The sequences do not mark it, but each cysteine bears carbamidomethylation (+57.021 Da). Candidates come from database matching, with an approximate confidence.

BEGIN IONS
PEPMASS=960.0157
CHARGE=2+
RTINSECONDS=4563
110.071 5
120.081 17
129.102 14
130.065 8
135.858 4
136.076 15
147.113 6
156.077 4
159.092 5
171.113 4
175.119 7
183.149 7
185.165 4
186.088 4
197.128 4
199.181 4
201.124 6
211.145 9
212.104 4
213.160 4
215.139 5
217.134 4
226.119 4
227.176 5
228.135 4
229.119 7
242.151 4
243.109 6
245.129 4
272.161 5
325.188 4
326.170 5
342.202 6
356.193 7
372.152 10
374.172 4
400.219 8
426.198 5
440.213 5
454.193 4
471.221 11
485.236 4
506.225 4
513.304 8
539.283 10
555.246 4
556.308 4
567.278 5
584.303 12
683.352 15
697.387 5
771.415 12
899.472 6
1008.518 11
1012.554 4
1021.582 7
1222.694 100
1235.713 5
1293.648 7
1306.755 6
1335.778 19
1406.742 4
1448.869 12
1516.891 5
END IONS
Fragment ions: 683.352 y6, 1008.518 y9, 400.219 b4, 513.304 b5, 356.193 y3, 1293.648 y12, 110.071 H immonium, 272.161 b3, 156.077 y1, 1406.742 y13
Top candidate: TGLQLIGDIPLDPMVVTH (0.80); another sequence or form (0.20)

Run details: The sample was digested using trypsin. Acquired on Orbitrap Exploris 480 with HCD.